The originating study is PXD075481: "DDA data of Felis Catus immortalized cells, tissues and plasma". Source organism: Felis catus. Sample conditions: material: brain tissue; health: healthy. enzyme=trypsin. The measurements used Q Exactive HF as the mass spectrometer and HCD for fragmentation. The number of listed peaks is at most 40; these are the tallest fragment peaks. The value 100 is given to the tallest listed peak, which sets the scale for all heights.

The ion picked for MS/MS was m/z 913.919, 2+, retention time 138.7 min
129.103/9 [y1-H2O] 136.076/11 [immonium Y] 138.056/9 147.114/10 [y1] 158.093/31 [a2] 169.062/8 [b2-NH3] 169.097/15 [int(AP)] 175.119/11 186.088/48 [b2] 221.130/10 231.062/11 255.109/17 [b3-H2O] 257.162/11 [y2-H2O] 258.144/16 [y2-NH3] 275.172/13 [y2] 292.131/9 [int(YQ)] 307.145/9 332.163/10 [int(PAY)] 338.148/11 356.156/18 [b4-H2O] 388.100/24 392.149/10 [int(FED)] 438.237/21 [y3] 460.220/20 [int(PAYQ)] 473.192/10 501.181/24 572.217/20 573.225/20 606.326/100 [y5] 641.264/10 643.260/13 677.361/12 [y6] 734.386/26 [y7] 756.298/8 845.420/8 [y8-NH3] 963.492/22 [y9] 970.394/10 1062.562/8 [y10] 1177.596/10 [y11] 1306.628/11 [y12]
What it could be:
  NASTFEDVTQGAPAYQK (0.90)
Mods: none; Molecular formula: C79H119N21O29; Monoisotopic mass: 1825.8483 Da; Explained intensity: 70%; Backbone bonds with an ion: 11 of 16; Protein match: SH3 domain-containing protein (CTTN, A0ABI8AHJ4); Position in protein: 283-299; Protein's organism: Felis catus; Order not shown by the fragments: N1-A2, S3-F5, T9-Q10, P13-A14